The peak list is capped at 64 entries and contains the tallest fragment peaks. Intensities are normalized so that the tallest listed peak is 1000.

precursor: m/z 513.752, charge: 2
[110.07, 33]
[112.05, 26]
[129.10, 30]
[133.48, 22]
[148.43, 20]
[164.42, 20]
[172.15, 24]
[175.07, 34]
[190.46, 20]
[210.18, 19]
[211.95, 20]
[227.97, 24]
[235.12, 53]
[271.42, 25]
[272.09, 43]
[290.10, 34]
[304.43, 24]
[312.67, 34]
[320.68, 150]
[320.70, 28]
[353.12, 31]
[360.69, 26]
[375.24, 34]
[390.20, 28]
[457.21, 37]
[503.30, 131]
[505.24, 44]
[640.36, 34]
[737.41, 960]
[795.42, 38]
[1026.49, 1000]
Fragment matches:
1026.49,prec+
737.41,y6+
320.68,y5++
503.30,y4+
235.12,internal PH
505.24,prec-NH3++
272.09,b3-H2O+
290.10,b3+
640.36,y5+
375.24,y3+
175.07,b2+
110.07,immonium H
360.69,y6-NH3++
Candidates:
  SSDPHQSRL - very strong
Elemental formula: C41H67N15O16 | Theoretical neutral mass: 1025.4890 Da | Cleavages seen: 5 of 8 | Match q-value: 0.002 | From protein: Zinc finger protein 609 (ZNF609, O15014) | Location: 777-785 | Organism: Homo sapiens | Neutral mass: 1025.489 Da

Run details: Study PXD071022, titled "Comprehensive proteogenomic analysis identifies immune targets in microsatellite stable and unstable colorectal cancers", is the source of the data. The sample analysed here came from Homo sapiens. Recorded for this sample: material: primary tumor tissue (colon); clinical group: colorectal adenocarcinoma; extract: HLA class I peptides (W6/32 immunoprecipitation). Undigested sample; no protease applied. Measurements were performed with Orbitrap Ascend as the instrument.